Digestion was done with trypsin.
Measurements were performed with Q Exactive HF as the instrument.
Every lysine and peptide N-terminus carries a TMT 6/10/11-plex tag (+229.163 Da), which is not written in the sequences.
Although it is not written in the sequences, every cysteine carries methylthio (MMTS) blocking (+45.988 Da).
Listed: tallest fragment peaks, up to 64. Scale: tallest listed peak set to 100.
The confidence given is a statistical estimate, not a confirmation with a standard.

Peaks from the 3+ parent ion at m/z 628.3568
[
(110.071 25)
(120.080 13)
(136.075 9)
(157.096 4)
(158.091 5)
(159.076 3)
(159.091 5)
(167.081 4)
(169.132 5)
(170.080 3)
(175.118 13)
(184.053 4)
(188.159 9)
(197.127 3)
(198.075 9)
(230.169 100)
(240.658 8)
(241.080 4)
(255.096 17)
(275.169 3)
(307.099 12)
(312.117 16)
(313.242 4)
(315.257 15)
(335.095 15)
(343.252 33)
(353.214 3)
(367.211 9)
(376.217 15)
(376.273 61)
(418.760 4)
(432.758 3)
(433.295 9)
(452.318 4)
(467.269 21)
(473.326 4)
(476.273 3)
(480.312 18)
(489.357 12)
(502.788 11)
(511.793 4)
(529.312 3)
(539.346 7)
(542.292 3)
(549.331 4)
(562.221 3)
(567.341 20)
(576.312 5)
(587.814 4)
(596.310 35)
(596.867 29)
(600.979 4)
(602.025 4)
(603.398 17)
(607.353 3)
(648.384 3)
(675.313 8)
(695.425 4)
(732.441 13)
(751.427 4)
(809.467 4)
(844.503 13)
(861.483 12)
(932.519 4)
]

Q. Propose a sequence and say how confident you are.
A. LHSPSLSAEENLK
Estimated confidence: 0.99

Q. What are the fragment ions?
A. y1 = 376.273; y2 = 489.357; y3 = 603.398; y4 = 732.441; y5 = 861.483; y6 = 932.519; b1 = 343.252; b2 = 480.312; b2 2+ = 240.658; b3 = 567.341; b5 = 751.427; b5 2+ = 376.217; b6 2+ = 432.758; b7 2+ = 476.273; b8 2+ = 511.793; b9 2+ = 576.312; b3-H2O = 549.331; b3-H2O 2+ = 275.169; b5-H2O 2+ = 367.211; b7-H2O 2+ = 467.269; b8-H2O 2+ = 502.788; a1 = 315.257; a2 = 452.318; a3 = 539.346; SA internal = 159.076; immonium H = 110.071; tag ion = 230.169

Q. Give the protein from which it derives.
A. 6-pyruvoyl tetrahydrobiopterin synthase (Pts, P27213, Rattus norvegicus), residues 25 to 37.

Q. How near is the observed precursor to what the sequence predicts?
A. Computed m/z 628.3595, giving -4.2 ppm error.